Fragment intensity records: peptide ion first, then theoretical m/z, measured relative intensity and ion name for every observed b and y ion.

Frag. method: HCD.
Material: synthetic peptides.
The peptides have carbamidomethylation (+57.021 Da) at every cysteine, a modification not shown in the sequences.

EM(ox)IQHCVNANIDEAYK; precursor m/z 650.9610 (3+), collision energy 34
147.113 51 y1
277.085 32 b2
310.176 77 y2
381.213 49 y3
390.169 4 b3
510.256 60 y4
550.237 4 b9^2
607.258 5 b10^2
625.283 100 y5
655.287 5 b5
717.328 7 y12^2
738.367 59 y6
815.317 15 b6
852.410 62 y7
914.386 12 b7
923.447 37 y8
1028.429 7 b8
1037.490 33 y9
1136.558 7 y10

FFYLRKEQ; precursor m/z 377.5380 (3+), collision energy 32
147.076 86 y1
418.735 51 y6^2
492.269 23 y7^2
492.769 23 b7^2
560.315 39 y4
673.399 100 y5
836.462 61 y6
855.488 18 b6

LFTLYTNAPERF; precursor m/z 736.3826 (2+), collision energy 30
261.160 54 b2
322.187 8 y2
362.207 49 b3
548.283 59 y4
606.306 3 y10^2
619.320 23 y5
733.363 39 y6
834.410 82 y7
924.483 5 b8
997.474 100 y8
1110.558 36 y9
1211.605 55 y10
1358.674 4 y11

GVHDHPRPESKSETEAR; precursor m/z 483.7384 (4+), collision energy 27
157.097 4 b2
175.119 3 y1
246.156 29 y2
294.156 13 b3
346.664 6 y6^2
375.199 9 y3
400.202 7 b7^2
409.183 44 b4
414.211 7 b11^3
443.222 8 b12^3
454.228 16 y8^2
462.904 24 y12^3
476.246 33 y4
486.236 13 b13^3
508.590 89 y13^3
513.249 18 b9^2
546.242 10 b5
546.933 41 y14^3
562.933 12 b15^3
586.612 20 b16^3
592.619 100 y15^3
605.289 9 y5
620.813 34 b11^2
692.321 17 y6
693.852 31 y12^2
762.382 12 y13^2
819.895 6 y14^2

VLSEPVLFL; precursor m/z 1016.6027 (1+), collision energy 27
213.160 12 b2
279.170 4 y2
300.192 5 b3
392.254 10 y3
429.234 15 b4
526.287 28 b5
588.376 100 y5
625.356 31 b6
717.418 5 y6
738.440 22 b7
804.450 1 y7
885.508 11 b8

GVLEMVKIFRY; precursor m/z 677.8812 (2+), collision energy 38
157.097 29 b2
182.081 2 y1
270.181 36 b3
338.182 9 y2
363.719 7 y5^2
399.224 18 b4
413.253 5 y6^2
478.773 8 y7^2
485.251 29 y3
509.294 2 b9^2
530.264 6 b5
543.294 8 y8^2
587.344 2 b10^2
598.335 53 y4
599.836 12 y9^2
629.333 2 b6
726.430 100 y5
825.498 73 y6
870.512 2 b8
956.539 91 y7
1017.580 2 b9
1085.581 75 y8
1198.665 34 y9

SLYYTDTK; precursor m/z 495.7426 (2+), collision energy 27
147.113 7 y1
201.123 80 b2
248.160 42 y2
363.187 5 y3
364.187 8 b3
395.685 3 y6^2
464.235 12 y4
627.298 24 y5
628.298 7 b5
790.362 100 y6
903.446 2 y7

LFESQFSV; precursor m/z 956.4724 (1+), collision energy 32
118.086 1 y1
205.118 15 y2
261.160 100 b2
352.187 15 y3
390.202 53 b3
477.234 23 b4
480.245 6 y4
605.293 21 b5
752.361 14 b6
839.393 2 b7

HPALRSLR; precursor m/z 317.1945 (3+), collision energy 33
175.119 30 y1
235.119 6 b2
266.172 2 y4^2
288.203 5 y2
322.714 5 y5^2
358.232 17 y6^2
375.235 16 y3
406.759 100 y7^2
644.420 2 y5
715.457 2 y6

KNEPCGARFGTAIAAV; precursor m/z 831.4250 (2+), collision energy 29
118.086 5 y1
189.123 14 y2
243.145 13 b2
260.160 6 y3
372.188 42 b3
373.245 2 y4
559.264 2 b10^2
609.788 6 b11^2
629.271 3 b5
645.306 53 b12^2
701.848 77 b13^2
737.367 100 b14^2
749.419 2 y8
757.330 3 b7
772.886 81 b15^2
905.520 4 y9
913.431 4 b8
976.557 2 y10
1033.579 6 y11
1060.499 1 b9
1117.521 2 b10
1193.609 4 y12
1218.568 1 b11
1289.606 5 b12
1290.662 50 y13
1402.690 3 b13
1419.705 7 y14
1533.748 3 y15

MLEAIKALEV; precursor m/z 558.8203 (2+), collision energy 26
118.086 28 y1
245.132 63 b2
247.129 7 y2
374.174 22 b3
435.760 2 b8^2
436.758 2 y8^2
445.212 19 b4
493.300 6 y9^2
500.281 6 b9^2
558.296 13 b5
559.345 49 y5
672.429 21 y6
686.391 2 b6
743.466 46 y7
757.428 10 b7
870.512 20 b8
872.509 100 y8
985.593 22 y9
999.554 22 b9

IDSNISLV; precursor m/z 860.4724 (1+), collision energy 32
229.118 35 b2
231.170 5 y2
316.150 20 b3
318.202 3 y3
430.193 100 b4
543.277 42 b5
630.309 19 b6
743.393 8 b7